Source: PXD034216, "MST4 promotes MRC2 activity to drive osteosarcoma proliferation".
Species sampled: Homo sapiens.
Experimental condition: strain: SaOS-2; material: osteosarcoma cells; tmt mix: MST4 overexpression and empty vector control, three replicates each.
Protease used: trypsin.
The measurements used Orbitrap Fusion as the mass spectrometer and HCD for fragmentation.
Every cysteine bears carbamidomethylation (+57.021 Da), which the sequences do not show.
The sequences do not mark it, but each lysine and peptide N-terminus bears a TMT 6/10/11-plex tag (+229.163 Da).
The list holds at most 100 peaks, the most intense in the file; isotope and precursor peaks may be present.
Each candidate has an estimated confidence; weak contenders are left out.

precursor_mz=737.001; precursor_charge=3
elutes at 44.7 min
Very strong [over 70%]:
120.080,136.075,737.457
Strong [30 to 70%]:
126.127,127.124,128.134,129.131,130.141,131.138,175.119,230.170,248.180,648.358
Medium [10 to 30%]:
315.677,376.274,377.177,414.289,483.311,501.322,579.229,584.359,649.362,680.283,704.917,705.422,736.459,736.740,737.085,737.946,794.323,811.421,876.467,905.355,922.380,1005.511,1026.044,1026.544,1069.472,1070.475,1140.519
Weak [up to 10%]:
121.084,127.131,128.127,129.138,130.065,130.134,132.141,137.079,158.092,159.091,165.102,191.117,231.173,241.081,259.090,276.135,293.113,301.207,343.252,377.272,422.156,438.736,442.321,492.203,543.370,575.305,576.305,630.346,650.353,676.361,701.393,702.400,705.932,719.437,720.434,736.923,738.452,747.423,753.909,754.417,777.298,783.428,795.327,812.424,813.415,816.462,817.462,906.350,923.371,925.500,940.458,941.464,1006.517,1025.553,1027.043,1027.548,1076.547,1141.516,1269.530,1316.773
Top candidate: ALSM[Oxidation]YEEAFQNTSDSDR
Estimated probability: 99%
PTMs: oxidation on M4; Elemental formula: C89[13C]4H142N23[15N]O36S; Theoretical neutral mass: 2207.9844 Da; Matched intensity: 66%; Bonds covered: 13 of 16; Protein match: Nuclear pore complex protein Nup98-Nup96 (NUP98, P52948); Location: 1445-1461; Protein's organism: Homo sapiens; Neutral mass: 2207.981 Da
Peak labels:
175.119 y1
377.177 y3
492.203 y4
579.229 y5
680.283 y6
794.323 y7
922.380 y8
1269.530 y11
301.207 b1
414.289 b2
501.322 b3
648.358 b4
811.421 b5
940.458 b6
158.092 y1-17
777.298 y7-17
905.355 y8-17
483.311 b3-18
584.359 b4-64
630.346 b4-18
747.423 b5-64
876.467 b6-64
1005.511 b7-64
1076.547 b8-64
783.428 a5
241.081 int EE-18
259.090 int EE
276.135 int FQ
293.113 int YE
422.156 int YEE
120.080 F immonium
136.075 Y immonium
230.170 tag ion
126.127 reporter
127.124 reporter
127.131 reporter
128.127 reporter
128.134 reporter
129.131 reporter
129.138 reporter
130.134 reporter
130.141 reporter
131.138 reporter
121.084 F immonium isotope
132.141 reporter isotope
137.079 Y immonium isotope
231.173 tag ion isotope
649.362 b4 isotope
795.327 y7 isotope
812.424 b5 isotope
941.464 b6 isotope
1006.517 b7-64 isotope